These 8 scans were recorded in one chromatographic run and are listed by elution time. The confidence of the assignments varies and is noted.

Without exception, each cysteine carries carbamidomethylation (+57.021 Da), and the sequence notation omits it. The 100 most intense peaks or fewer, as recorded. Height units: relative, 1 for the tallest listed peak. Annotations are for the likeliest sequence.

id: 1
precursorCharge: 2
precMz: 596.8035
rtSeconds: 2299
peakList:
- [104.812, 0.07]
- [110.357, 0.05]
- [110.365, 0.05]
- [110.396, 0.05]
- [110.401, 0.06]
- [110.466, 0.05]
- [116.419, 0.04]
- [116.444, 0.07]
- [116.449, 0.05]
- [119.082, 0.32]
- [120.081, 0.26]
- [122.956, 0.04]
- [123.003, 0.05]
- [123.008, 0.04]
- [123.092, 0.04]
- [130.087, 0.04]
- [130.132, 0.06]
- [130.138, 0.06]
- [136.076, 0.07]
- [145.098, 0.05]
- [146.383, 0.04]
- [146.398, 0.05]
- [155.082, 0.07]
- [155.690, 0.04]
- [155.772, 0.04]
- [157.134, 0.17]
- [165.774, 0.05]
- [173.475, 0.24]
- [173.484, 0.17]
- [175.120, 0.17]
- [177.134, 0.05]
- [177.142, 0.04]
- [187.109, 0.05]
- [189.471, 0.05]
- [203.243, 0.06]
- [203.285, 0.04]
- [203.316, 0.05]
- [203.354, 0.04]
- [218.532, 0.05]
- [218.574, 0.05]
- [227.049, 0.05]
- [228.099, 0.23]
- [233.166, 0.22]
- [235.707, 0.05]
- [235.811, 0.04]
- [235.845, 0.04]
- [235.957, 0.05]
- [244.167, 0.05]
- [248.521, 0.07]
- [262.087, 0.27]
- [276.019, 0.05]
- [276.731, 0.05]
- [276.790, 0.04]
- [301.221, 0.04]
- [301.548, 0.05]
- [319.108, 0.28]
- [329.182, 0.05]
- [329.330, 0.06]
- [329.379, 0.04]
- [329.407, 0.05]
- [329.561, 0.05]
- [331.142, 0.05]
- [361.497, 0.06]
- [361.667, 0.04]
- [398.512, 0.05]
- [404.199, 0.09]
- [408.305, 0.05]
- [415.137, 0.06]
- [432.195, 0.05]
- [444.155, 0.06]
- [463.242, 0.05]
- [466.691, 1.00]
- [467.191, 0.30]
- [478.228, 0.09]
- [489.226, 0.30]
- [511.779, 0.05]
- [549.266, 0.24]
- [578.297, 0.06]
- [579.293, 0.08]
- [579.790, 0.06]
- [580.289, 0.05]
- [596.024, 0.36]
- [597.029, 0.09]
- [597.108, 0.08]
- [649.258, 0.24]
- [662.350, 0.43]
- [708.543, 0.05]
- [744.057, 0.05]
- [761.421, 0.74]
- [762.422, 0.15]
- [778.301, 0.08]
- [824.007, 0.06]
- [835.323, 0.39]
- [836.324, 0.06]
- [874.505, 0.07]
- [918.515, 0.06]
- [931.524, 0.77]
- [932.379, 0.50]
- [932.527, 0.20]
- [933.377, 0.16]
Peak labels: 931.524 y9; 761.421 y7; 662.350 y6; 319.108 b3; 262.087 b2; 549.266 y5; 932.527 y9 isotope; 175.120 y1; 762.422 y7 isotope; 404.199 a4; 478.228 y4; 874.505 y8; 432.195 b4; 331.142 int. CGI
Top hit: TCGIVLATSDR
Estimated probability: 99%
Elemental formula: C48H85N15O18S | Matched intensity: 30% | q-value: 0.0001 | Order taken from the database: T1-C2, T8-D10
Another precursor seems to contribute: FLPGECPCGR, charge 2, m/z 596.77; its peaks: 489.226 y4; 649.258 y5; 778.301 y6; 835.323 y7; 932.379 y8

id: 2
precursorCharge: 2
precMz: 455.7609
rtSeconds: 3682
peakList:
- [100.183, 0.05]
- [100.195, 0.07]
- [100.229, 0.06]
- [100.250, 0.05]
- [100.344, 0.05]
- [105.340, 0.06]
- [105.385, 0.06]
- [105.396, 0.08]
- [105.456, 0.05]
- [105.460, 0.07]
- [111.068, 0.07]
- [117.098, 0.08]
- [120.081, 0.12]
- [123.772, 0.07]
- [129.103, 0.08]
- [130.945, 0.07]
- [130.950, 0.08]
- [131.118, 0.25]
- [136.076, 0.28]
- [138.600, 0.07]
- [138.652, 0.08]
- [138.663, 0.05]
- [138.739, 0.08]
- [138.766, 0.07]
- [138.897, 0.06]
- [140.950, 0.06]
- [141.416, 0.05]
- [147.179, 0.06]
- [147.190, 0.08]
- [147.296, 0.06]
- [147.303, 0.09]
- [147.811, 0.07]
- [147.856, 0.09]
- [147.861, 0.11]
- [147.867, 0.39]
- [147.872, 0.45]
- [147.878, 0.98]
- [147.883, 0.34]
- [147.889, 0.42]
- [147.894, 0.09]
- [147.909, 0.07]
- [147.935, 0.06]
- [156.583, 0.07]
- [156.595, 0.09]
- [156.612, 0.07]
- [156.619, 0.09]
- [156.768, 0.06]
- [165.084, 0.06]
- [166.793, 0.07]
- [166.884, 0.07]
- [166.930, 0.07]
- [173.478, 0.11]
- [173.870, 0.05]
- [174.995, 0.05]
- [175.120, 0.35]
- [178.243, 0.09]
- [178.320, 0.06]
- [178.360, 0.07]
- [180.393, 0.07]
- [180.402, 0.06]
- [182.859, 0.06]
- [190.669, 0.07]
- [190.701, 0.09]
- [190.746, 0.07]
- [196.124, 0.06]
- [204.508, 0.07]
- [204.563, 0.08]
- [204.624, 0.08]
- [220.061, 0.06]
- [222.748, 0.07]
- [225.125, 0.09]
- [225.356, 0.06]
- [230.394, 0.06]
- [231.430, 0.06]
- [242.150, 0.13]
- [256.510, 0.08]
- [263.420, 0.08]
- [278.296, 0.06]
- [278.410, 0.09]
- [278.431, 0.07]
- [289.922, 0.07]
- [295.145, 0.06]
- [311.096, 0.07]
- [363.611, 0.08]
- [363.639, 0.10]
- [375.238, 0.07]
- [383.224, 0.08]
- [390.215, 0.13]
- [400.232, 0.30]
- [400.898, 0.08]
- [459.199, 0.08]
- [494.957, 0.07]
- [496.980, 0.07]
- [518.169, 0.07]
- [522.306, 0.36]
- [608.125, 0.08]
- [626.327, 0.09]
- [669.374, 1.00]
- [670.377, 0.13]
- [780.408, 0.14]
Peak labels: 669.374 y5; 522.306 y4; 175.120 y1; 780.408 y6-NH3; 670.377 y5 isotope; 390.215 y6-H2O++; 242.150 b2; 120.081 imm F; 225.125 b2-NH3; 375.238 y3
Top hit: LQFFVTR
Estimated probability: 85%
Other possibilities: something else (prob. 15%)
Elemental formula: C44H67N11O10 | Matched intensity: 21% | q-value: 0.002 | Order taken from the database: L1-Q2, V5-T6

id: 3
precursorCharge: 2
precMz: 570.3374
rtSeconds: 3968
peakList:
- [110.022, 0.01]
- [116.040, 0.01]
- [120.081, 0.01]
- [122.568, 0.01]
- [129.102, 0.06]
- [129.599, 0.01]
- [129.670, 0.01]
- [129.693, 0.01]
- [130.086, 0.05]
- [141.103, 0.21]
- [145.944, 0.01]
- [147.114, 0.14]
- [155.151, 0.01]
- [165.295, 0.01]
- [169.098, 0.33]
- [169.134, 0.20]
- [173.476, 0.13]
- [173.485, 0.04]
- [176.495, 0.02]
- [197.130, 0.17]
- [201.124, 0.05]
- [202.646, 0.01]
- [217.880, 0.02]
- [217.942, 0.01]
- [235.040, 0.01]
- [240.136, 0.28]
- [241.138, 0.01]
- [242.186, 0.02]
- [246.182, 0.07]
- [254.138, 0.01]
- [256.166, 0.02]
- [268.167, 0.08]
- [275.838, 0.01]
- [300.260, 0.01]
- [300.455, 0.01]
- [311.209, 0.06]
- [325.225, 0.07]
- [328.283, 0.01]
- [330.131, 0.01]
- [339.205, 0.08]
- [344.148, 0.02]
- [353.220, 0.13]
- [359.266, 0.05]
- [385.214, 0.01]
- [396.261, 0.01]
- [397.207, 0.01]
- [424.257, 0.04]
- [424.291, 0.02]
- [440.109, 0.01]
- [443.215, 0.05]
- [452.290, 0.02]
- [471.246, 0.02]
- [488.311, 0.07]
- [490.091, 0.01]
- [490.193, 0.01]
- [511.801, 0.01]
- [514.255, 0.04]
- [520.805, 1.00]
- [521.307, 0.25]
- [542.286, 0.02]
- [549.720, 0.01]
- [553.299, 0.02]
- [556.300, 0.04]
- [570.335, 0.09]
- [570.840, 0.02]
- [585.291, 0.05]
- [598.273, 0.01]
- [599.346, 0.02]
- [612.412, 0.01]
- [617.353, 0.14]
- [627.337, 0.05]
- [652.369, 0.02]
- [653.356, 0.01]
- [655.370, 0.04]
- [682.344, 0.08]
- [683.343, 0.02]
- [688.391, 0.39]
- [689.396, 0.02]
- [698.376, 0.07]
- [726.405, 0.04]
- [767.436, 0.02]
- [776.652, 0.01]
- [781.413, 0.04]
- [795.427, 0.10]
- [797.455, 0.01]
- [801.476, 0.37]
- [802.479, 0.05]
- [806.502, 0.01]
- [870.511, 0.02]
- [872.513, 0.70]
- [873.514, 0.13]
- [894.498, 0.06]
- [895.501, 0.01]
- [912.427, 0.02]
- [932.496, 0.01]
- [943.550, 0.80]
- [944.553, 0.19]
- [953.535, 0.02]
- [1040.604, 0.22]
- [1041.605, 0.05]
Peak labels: 520.805 y10++; 943.550 y9; 872.513 y8; 688.391 y6; 801.476 y7; 169.098 int. PA; 240.136 int. PAA; 521.307 y10++ isotope; 1040.604 y10; 141.103 int. PA-CO; 169.134 a2; 944.553 y9 isotope; 197.130 b2; 617.353 y5; 147.114 y1; 873.514 y8 isotope; 353.220 int. PAAL; 339.205 b4; 268.167 b3; 488.311 y4; 246.182 y2; 894.498 b9; 311.209 a4; 129.102 y1-H2O; 802.479 y7 isotope; 359.266 y3; 1041.605 y10 isotope; 130.086 y1-NH3; 443.215 int. LAEE; 424.257 int. PAALA; 781.413 b8; 689.396 y6 isotope; 452.290 b5; 256.166 int. AAL; 424.291 a5; 599.346 y5-H2O; 652.369 b7; 553.299 int. PAALAE; 471.246 int. EELV; 895.501 b9 isotope; 330.131 int. AEE; 241.138 int. PAA isotope; 511.801 y10-H2O++
Top hit: VPAALAEELVK
Estimated probability: 99%
Elemental formula: C52H90N12O16 | Matched intensity: 82% | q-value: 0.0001 | Order taken from the database: none

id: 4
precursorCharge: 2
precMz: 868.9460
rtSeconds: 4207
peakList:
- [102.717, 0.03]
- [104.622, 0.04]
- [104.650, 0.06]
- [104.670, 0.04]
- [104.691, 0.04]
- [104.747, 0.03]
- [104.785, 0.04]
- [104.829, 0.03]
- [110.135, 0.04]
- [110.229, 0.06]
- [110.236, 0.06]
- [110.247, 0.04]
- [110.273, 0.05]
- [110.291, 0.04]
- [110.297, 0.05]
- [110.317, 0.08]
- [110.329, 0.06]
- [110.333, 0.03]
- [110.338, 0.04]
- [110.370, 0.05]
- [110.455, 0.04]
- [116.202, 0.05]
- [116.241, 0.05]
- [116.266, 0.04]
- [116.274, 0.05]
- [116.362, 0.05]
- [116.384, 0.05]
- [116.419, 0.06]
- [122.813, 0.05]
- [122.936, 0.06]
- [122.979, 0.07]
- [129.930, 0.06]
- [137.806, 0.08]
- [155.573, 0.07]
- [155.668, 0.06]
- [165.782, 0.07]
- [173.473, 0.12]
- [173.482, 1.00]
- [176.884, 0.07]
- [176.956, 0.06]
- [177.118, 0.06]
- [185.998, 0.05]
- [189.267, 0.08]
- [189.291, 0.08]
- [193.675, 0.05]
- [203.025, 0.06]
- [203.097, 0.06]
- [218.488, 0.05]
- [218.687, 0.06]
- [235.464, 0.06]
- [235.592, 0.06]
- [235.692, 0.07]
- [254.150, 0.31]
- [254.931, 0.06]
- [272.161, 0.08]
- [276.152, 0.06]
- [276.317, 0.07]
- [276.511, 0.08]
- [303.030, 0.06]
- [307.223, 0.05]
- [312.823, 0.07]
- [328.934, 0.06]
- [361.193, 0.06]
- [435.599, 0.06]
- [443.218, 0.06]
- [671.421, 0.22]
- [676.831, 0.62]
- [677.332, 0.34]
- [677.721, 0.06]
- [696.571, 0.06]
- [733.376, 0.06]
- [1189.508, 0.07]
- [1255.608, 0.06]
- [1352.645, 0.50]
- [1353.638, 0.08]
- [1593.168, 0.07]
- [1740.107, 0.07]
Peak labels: 676.831 y12++; 1352.645 y12; 677.332 y12++ isotope; 254.150 b3-H2O; 272.161 b3; 1353.638 y12 isotope; 1255.608 y11; 733.376 y13++
Top hit: ASILPPDDAVSAYYVR
Estimated probability: 60%
Other possibilities: something else (prob. 40%)

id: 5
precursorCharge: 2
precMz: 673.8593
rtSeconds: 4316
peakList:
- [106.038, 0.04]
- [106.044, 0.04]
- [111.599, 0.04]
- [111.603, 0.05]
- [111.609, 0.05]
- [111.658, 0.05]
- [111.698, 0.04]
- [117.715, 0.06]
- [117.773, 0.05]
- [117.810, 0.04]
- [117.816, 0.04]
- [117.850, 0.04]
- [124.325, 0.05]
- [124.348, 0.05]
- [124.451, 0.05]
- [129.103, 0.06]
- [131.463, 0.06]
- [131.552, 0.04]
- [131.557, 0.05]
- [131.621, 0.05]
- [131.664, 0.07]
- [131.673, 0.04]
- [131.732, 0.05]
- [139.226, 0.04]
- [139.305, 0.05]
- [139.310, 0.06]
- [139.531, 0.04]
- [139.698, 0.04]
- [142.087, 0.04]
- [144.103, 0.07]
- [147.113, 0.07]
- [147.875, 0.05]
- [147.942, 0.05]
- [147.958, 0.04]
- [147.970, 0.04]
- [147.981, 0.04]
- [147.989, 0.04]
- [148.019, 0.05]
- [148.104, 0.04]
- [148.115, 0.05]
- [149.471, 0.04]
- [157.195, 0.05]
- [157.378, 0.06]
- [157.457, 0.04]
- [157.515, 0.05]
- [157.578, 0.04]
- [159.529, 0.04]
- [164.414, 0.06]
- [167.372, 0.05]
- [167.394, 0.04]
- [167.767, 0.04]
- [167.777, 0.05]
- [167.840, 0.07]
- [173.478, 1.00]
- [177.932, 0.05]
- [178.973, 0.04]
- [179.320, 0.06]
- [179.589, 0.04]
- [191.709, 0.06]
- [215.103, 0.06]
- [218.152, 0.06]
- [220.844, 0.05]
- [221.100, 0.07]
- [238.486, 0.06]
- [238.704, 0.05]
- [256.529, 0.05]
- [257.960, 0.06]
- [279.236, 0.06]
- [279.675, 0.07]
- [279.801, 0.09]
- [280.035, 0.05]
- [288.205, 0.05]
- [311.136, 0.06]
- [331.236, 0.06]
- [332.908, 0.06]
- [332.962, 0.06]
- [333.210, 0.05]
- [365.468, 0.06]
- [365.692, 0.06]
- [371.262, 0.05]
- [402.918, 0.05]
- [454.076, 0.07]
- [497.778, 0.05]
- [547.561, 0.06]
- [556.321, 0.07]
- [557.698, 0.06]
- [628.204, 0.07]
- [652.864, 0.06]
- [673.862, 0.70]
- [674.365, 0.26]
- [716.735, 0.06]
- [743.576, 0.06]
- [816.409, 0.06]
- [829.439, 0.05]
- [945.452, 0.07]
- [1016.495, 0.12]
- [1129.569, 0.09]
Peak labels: 673.862 precursor++; 674.365 precursor++ isotope; 1016.495 b9; 1129.569 b10; 945.452 b8; 147.113 y1; 816.409 b7; 331.236 y3; 129.103 y1-H2O; 218.152 y2
Top hit: SRMELAQEAIAK
Estimated probability: 90%
Elemental formula: C56H99N17O19S | Matched intensity: 22% | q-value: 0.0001 | Order taken from the database: S1-Q7

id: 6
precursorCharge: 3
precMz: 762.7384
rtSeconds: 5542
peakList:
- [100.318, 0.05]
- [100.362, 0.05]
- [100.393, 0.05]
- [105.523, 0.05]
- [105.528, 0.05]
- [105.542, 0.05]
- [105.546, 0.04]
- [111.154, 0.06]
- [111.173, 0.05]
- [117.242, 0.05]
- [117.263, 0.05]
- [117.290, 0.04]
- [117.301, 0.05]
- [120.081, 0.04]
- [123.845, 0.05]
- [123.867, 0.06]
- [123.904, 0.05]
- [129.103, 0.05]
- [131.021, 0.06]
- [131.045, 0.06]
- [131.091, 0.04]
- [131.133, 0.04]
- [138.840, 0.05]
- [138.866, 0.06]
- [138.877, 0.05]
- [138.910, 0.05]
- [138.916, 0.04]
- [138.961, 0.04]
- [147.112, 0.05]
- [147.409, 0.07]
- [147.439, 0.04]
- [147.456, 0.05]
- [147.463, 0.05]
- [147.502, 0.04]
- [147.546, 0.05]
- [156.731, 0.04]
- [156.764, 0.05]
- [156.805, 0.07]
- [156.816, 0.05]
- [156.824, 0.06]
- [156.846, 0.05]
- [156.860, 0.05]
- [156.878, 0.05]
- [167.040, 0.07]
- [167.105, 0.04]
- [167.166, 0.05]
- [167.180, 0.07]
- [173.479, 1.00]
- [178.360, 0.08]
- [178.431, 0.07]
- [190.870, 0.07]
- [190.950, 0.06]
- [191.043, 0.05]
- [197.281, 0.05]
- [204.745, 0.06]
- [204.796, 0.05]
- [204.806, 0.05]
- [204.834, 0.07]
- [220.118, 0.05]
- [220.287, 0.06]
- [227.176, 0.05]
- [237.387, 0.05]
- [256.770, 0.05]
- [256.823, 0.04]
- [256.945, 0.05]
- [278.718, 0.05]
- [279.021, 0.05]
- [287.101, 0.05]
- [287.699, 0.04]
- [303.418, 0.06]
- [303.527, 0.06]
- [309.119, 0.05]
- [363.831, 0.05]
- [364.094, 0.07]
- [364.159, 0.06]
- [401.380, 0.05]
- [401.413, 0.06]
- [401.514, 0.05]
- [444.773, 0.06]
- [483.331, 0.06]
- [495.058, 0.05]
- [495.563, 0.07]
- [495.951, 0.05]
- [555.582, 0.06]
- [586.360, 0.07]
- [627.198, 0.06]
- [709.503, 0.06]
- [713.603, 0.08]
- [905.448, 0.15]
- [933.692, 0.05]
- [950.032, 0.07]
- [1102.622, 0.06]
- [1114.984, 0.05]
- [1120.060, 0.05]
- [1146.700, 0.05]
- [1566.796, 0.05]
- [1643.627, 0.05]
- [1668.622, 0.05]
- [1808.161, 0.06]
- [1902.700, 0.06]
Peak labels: 905.448 y9; 586.360 y6; 709.503 b7; 483.331 b5; 129.103 y1-H2O; 147.112 y1
Top hit: KAAVILISDGEANVGM(ox)DPVTAAK
Estimated probability: 60%
Other possibilities: something else (prob. 40%)

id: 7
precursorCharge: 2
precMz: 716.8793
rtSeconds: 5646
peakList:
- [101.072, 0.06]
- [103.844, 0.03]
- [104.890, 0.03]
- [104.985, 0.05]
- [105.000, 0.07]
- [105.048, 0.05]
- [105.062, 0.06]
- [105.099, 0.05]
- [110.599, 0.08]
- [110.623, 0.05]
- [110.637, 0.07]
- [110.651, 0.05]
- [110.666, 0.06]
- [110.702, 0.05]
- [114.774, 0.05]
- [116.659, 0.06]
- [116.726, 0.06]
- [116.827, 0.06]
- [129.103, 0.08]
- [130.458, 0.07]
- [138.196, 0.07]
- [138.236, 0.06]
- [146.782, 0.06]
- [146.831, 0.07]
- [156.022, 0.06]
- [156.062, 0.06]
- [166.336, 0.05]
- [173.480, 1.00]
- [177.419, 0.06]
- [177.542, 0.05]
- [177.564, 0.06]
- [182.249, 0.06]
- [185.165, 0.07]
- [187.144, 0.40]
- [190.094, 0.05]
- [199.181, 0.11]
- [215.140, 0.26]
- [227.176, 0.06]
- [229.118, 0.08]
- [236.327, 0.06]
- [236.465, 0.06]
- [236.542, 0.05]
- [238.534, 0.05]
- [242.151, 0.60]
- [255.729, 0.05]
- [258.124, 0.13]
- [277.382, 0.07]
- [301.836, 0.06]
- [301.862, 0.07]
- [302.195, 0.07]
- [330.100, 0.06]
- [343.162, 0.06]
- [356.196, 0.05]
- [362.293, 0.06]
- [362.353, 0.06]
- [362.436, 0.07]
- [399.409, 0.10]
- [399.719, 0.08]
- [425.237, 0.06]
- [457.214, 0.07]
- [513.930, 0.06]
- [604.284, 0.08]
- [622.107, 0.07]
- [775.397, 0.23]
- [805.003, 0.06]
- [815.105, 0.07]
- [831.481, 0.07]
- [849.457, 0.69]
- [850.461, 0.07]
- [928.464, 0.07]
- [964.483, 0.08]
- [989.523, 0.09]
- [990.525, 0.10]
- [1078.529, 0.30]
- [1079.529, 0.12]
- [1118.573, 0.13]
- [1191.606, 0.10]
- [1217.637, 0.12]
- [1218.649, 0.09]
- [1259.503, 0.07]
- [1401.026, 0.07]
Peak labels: 849.457 y7; 242.151 b3; 1078.529 y9; 1079.529 y9 isotope; 1191.606 y10; 964.483 y8; 604.284 int. PMIDF; 129.103 y1-H2O; 850.461 y7 isotope; 457.214 int. DPMI; 343.162 int. IND; 101.072 a2; 425.237 y7++
Top hit: GALINDPMIDFVK
Estimated probability: 90%
Elemental formula: C65H105N15O19S | Matched intensity: 28% | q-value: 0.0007 | Order taken from the database: G1-L3, P7-K13

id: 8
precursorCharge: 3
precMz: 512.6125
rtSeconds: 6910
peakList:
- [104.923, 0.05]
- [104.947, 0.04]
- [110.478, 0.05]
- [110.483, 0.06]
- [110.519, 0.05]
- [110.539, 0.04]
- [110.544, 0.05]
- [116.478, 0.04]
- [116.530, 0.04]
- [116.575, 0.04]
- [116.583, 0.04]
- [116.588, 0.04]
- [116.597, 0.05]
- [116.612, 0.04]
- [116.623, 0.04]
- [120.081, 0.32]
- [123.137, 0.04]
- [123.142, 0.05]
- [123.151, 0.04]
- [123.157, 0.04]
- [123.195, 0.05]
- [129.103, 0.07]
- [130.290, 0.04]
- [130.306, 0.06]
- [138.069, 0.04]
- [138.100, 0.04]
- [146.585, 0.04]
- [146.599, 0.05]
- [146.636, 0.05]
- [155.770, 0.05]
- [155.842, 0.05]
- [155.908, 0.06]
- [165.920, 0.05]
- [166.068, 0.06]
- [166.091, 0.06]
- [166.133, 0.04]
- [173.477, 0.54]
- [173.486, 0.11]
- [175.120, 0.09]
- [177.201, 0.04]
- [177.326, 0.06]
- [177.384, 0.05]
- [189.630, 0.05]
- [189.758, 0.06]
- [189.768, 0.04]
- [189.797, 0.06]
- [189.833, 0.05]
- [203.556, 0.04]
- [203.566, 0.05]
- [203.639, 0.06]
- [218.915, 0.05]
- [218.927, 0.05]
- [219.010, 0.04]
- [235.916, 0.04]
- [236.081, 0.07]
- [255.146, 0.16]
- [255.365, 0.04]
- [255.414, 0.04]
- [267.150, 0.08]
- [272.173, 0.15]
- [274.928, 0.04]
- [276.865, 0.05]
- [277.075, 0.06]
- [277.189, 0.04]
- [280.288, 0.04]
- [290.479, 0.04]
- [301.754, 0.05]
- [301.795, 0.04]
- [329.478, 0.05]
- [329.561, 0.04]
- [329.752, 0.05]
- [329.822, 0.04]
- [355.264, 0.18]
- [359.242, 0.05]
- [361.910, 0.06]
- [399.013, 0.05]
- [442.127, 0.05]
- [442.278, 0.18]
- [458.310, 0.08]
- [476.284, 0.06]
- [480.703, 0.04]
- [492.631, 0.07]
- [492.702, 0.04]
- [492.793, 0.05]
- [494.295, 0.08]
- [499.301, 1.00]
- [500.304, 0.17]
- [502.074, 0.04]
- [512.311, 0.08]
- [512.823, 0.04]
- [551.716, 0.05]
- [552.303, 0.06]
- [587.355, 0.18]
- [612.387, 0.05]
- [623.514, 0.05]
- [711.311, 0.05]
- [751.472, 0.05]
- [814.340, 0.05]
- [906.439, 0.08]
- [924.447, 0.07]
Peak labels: 499.301 y5; 120.081 imm F; 442.278 y4; 500.304 y5 isotope; 255.146 y2-NH3; 272.173 y2; 175.120 y1; 267.150 a2; 906.439 b8-H2O; 924.447 b8; 612.387 y6
Top hit: FFDKDLGTIGGIPR
Estimated probability: 90%
Elemental formula: C71H110N18O20 | Matched intensity: 31% | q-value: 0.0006 | Order taken from the database: F1-T8, G11-I12
Another precursor seems to contribute: KIPVLAEAQEVIAR, charge 3, m/z 512.98; its peaks: 359.242 y3; 458.310 y4; 587.355 y5; 751.472 b7

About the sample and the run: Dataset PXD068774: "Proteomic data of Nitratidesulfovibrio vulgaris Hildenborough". The sample under study is from Nitratidesulfovibrio vulgaris str. Hildenborough. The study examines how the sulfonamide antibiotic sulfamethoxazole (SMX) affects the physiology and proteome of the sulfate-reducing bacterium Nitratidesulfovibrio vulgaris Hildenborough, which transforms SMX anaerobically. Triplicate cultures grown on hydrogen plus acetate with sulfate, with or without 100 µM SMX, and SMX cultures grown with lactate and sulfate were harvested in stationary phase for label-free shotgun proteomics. Cell pellets freeze-thaw lysed, deoxycholate, DTT/IAA, in-solution trypsin digestion, BSA spike, C18 ziptip desalting; nanoLC C18 120-min gradient, Orbitrap Fusion positive mode, CID MS2 in ion trap, label-free. Experimental condition: strain: Hildenborough DSM 644; material: whole cell pellet; treatment: no sulfamethoxazole; dose: 0 µM; medium: hydrogen, acetate, sulfate; time: day 31, late stationary phase; extract: tryptic digest of crude extract. Proteins were subjected to digestion with trypsin. Acquisition: HCD on Orbitrap Fusion.